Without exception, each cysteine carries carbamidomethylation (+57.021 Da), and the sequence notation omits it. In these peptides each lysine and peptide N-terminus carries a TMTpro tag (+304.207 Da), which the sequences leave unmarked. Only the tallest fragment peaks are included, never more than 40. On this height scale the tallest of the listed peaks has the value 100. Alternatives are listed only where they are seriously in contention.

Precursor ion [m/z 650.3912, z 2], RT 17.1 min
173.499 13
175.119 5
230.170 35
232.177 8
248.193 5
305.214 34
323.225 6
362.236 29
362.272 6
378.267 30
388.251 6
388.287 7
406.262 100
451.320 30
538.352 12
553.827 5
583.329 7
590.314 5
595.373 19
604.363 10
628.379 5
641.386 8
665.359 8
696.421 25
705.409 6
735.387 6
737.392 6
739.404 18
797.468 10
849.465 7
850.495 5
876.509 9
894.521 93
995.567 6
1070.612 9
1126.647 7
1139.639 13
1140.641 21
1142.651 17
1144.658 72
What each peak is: 451.320 y1+ +K; 538.352 y2+ +S; 595.373 y3+ +G; 696.421 y4+ +T; 797.468 y5+ +T; 894.521 y6+ +P; 406.262 b1+ +T; 604.363 b3+ +PT; 705.409 b4+ +T; 849.465 b6+ +GS; 876.509 y6-H2O+; 378.267 a1+; 641.386 precursor-H2O++; 305.214 tag ion
Leading candidate: TPTTGSK
Match probability: 99%
Other candidates: none in contention
PTMs: only the fixed ones | Elemental formula: C44[13C]14H100N10[15N]4O18 | Theoretical neutral mass: 1298.7691 Da | Share of listed intensity explained: 54% | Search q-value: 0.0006 | Order not shown by the fragments: none

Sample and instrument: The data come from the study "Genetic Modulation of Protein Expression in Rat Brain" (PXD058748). Sampled organism(s): Rattus norvegicus. Sample conditions: material: whole brain. The digestion used trypsin. Acquisition: HCD on Orbitrap Fusion.